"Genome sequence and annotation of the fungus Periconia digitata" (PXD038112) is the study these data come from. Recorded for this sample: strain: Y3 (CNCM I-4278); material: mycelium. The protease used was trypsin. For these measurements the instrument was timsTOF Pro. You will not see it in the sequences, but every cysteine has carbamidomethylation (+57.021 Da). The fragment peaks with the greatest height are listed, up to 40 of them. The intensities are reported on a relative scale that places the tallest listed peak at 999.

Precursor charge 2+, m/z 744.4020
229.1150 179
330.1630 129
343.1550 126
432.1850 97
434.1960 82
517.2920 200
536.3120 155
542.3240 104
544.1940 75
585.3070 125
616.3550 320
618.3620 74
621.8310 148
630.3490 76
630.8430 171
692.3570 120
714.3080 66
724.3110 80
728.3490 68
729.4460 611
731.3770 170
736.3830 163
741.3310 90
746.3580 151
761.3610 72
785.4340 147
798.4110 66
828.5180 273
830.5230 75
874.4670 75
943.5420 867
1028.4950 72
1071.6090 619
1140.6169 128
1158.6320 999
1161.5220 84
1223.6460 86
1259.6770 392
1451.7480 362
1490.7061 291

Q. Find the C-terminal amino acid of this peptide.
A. Lysine (K)

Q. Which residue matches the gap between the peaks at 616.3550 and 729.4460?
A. gap=113.0910; residue=leucine or isoleucine (L/I); residue mass=113.0841

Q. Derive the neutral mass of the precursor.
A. In daltons, 1486.789, from (m/z − 1.00728) × 2.

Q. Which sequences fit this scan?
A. DITSQDVLVEAAVK
Match confidence: 99%

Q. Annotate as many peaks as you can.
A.
229.12  b2
330.16  b3
517.29  y5
536.31  y10^2
616.36  y6
621.83  y12-NH3^2
630.35  y12^2
729.45  y7
741.33  b7-H2O
828.52  y8
943.54  y9
1071.61  y10
1140.62  y11-H2O
1158.63  y11
1259.68  y12

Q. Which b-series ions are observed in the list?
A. b2 and b3.

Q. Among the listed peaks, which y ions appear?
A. y5, y6, y7, y8, y9, y10, y11 and y12.

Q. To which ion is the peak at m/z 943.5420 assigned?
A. m/z 943.5420 represents y9, namely the last 9 residues (DVLVEAAVK), charge 1+.

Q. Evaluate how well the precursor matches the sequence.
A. With a calculated m/z of 744.4012, the error comes to +1.0 ppm.